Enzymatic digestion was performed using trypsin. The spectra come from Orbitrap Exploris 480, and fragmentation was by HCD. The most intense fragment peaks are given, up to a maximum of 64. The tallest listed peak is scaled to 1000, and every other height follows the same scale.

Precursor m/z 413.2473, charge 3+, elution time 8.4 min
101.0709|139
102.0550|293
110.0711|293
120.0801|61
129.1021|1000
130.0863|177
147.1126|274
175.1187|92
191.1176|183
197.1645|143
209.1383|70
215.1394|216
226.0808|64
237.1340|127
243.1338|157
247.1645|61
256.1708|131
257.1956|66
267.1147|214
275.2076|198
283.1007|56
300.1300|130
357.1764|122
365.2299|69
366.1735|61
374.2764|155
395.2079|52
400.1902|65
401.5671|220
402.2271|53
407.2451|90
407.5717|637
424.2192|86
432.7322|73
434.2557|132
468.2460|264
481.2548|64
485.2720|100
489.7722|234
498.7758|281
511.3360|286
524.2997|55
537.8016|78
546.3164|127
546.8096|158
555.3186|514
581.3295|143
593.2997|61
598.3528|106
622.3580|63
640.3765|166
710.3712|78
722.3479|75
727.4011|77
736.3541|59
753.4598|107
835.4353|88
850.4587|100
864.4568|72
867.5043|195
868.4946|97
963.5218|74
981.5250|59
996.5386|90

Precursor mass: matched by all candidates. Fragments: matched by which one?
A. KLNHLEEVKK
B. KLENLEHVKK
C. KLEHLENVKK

Answer: B

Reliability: 99%
Fragment ions: 147.11 [y1] | 275.21 [y2] | 374.28 [y3] | 511.34 [y4] | 256.17 [y4 2+] | 640.38 [y5] | 753.46 [y6] | 867.50 [y7] | 434.26 [y7 2+] | 996.54 [y8] | 498.78 [y8 2+] | 555.32 [y9 2+] | 485.27 [b4] | 598.35 [b5] | 727.40 [b6] | 864.46 [b7] | 432.73 [b7 2+] | 963.52 [b8] | 546.32 [b9 2+] | 129.10 [y1-H2O] | 130.09 [y1-NH3] | 257.20 [y2-H2O] | 489.77 [y8-H2O 2+] | 546.81 [y9-NH3 2+] | 468.25 [b4-NH3] | 581.33 [b5-NH3] | 710.37 [b6-NH3] | 424.22 [b7-NH3 2+] | 537.80 [b9-NH3 2+] | 407.25 [prec-H2O 3+] | 407.57 [prec-NH3 3+] | 209.14 [internal-HV-CO] | 215.14 [internal-LE-CO] | 237.13 [internal-HV] | 243.13 [internal-LE] | 357.18 [internal-LEN] | 365.23 [internal-HVK] | 102.06 [E immonium] | 110.07 [H immonium]